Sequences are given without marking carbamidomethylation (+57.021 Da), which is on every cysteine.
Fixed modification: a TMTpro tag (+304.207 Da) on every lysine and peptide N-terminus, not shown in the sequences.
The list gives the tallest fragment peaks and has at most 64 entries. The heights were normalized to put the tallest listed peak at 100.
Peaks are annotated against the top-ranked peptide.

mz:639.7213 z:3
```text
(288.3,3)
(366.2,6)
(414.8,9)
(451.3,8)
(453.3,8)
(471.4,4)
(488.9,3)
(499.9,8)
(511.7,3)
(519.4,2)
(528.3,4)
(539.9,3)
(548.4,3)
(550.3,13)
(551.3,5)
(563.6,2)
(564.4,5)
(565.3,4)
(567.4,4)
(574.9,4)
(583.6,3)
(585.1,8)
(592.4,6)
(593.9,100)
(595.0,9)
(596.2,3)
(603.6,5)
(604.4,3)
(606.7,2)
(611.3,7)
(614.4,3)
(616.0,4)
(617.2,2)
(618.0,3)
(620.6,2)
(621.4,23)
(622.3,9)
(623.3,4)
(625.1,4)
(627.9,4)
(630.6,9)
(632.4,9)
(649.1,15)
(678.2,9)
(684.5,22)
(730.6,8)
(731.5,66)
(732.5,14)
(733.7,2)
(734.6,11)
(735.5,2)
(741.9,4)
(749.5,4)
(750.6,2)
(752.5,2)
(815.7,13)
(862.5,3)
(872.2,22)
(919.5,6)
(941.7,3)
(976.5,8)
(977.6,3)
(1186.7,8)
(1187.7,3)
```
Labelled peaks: 288.3: y(2), 550.3: y(4), 621.4: y(5), 862.5: y(7), 919.5: y(8), 976.5: y(9), 488.9: y(9)^2+, 1186.7: y(11), 593.9: y(11)^2+, 519.4: b(2), 632.4: b(3), 731.5: b(4), 414.8: b(5)^2+, 941.7: b(6), 499.9: b(7)^2+, 528.3: b(8)^2+, 592.4: b(9)^2+, 649.1: b(10)^2+, 684.5: b(11)^2+, 741.9: b(12)^2+, 815.7: b(13)^2+, 872.2: b(14)^2+, 451.3: y(8)-H2O^2+, 614.4: b(3)-H2O, 551.3: y(4) isotope, 622.3: y(5) isotope, 732.5: b(4) isotope, 977.6: y(9) isotope, 1187.7: y(11) isotope
Assignment: TIIVPIGGQIADFLR 99%
Elemental formula: C83[13C]7H150N20[15N]2O23
Calculated mass: 1916.1420 Da
Share of listed intensity explained: 71%
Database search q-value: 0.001
Observed mass: 1916.142 Da
Specificity: one end was not made by the enzyme

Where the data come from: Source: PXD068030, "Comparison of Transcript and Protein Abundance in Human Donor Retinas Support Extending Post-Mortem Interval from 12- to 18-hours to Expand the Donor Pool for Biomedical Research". Organism: Homo sapiens. Retina punches were lysed in SDS/TEAB by bead beating and sonication, then S-Trap trypsin digested and TMTpro 16-plex labelled. The mixture was split into 20 online high-pH fractions, then run on low-pH 140-min RP LC on an Orbitrap Eclipse with SPS-MS3. The protease used was trypsin. The peptide ions were fragmented by CID; the mass spectrometer was Orbitrap Eclipse. Fragment m/z values are accurate only to about 0.5.